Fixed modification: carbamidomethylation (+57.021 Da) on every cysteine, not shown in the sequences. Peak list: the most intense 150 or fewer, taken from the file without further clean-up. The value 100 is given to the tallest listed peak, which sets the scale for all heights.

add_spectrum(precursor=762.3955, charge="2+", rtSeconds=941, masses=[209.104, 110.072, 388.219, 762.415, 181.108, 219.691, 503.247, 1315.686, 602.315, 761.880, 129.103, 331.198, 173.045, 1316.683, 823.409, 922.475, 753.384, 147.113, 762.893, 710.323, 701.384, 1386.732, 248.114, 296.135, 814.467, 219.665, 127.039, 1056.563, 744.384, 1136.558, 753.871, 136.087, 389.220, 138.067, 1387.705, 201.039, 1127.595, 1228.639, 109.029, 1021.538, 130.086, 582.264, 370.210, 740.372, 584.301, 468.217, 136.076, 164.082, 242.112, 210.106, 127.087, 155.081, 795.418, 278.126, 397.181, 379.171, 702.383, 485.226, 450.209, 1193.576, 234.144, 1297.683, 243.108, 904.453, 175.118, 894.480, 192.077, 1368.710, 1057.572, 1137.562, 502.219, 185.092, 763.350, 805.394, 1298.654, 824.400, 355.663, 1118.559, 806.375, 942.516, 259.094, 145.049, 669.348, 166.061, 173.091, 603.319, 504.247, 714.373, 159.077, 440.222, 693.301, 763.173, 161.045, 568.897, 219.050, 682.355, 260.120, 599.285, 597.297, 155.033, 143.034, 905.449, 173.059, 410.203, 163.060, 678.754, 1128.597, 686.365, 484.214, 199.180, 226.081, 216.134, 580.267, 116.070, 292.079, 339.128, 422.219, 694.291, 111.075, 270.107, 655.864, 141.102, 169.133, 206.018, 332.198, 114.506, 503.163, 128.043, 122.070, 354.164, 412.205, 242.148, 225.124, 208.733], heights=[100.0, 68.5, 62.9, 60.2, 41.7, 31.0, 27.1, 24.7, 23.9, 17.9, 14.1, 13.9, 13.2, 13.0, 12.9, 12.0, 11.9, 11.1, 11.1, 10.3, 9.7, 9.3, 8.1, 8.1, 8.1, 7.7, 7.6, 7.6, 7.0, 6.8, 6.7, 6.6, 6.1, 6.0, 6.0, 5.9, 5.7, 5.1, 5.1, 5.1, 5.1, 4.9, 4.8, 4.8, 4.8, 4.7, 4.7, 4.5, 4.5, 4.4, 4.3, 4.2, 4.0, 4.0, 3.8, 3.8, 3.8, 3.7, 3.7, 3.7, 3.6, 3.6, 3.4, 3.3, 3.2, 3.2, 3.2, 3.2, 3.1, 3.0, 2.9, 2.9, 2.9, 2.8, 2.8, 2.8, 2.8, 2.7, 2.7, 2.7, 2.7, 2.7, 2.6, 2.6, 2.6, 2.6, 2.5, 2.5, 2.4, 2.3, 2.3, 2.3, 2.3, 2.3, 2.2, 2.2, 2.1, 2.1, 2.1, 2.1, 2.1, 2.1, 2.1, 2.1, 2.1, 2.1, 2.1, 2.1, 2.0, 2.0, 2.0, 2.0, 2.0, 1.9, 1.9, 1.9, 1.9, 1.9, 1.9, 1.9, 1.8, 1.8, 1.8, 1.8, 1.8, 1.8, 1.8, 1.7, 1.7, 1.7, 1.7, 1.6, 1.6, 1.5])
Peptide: HASTANQLVVDGPSK
Conf.: 99%
Modified residues: none; Molecular formula: C64H106N20O23; Calculated mass: 1522.7740 Da; Precursor mass error: +1.6 ppm; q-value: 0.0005; Taxon: Plasmodium falciparum; Peptide ends: one end was not made by the enzyme
Fragment assignments:
110.07  immonium H
111.08  immonium H isotope
127.09  int. GP-CO
129.10  y1-H2O+
130.09  y1-NH3+
147.11  y1+
155.08  int. GP
159.08  int. AS
173.09  int. TA
181.11  a2+
185.09  int. PS
209.10  b2+
210.11  b2+ isotope
216.13  y2-H2O+
234.14  y2+
242.11  int. GPS
242.15  int. QL
243.11  int. NQ
270.11  int. DGP
278.13  b3-H2O+
296.14  b3+
331.20  y3+
332.20  y3+ isotope
355.66  b7++
370.21  y4-H2O+
379.17  b4-H2O+
388.22  y4+
389.22  y4+ isotope
397.18  b4+
412.21  b8++
440.22  a5+
450.21  b5-H2O+
468.22  b5+
485.23  y5-H2O+
503.25  y5+
504.25  y5+ isotope
582.26  b6+
584.30  y6-H2O+
597.30  b12++
602.32  y6+
603.32  y6+ isotope
693.30  b7-NH3+
701.38  y7+
702.38  y7+ isotope
710.32  b7+
753.38  p-H2O++
753.87  p-NH3++
805.39  b8-H2O+
806.38  b8-NH3+
814.47  y8+
823.41  b8+
894.48  a9+
904.45  b9-H2O+
905.45  b9-H2O+ isotope
922.48  b9+
942.52  y9+
1021.54  b10+
1056.56  y10+
1057.57  y10+ isotope
1118.56  b11-H2O+
1127.60  y11+
1128.60  y11+ isotope
1136.56  b11+
1137.56  b11+ isotope
1193.58  b12+
1228.64  y12+
1297.68  y13-H2O+
1298.65  y13-NH3+
1315.69  y13+
1316.68  y13+ isotope
1368.71  y14-H2O+
1386.73  y14+

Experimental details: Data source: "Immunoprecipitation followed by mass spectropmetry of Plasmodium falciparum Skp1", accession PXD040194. The analysed material came from Plasmodium falciparum 3D7. The peptides result from digestion with trypsin. MS/MS on Q Exactive HF, fragmentation by HCD.